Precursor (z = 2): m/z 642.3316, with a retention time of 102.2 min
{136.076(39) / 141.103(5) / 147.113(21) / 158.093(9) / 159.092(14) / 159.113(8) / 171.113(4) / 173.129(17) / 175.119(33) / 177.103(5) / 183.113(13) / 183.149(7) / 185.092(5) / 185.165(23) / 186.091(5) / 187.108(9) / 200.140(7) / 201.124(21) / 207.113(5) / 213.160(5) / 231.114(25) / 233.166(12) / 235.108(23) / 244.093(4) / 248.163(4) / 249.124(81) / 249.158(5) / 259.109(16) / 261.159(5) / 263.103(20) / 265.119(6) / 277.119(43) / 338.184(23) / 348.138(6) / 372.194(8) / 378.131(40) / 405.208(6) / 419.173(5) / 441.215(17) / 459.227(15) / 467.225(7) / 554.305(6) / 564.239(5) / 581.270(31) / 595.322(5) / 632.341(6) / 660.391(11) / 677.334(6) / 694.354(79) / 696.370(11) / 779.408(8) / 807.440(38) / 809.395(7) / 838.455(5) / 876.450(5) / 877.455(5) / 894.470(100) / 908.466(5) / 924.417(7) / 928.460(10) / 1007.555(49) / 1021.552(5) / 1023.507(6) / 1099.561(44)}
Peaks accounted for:
175.119  y1
338.184  y2
467.225  y3
581.270  y4
694.354  y5
807.440  y6
894.470  y7
1007.555  y8
277.119  b2
158.093  y1-NH3
564.239  y4-NH3
259.109  b2-H2O
372.194  b3-H2O
459.227  b4-H2O
249.124  a2
173.129  int. LS-CO
183.113  int. LS-H2O
201.124  int. LS
233.166  int. FL-CO
244.093  int. NE
261.159  int. FL
136.076  Imm-Y
Best match: EFLSILNEYR (probable, 90%)
Mods: none; Molecular formula: C59H90N14O18; Precursor error: -5.5 ppm; Cleavages seen: 8 of 9; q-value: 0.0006

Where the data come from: The sample was obtained from Bombyx mori. Sample conditions: material: whole animal; time: pupa, day 3 post-pupation; stage: pupa. Digested with trypsin. Instrument and fragmentation method: Orbitrap Exploris 480, HCD.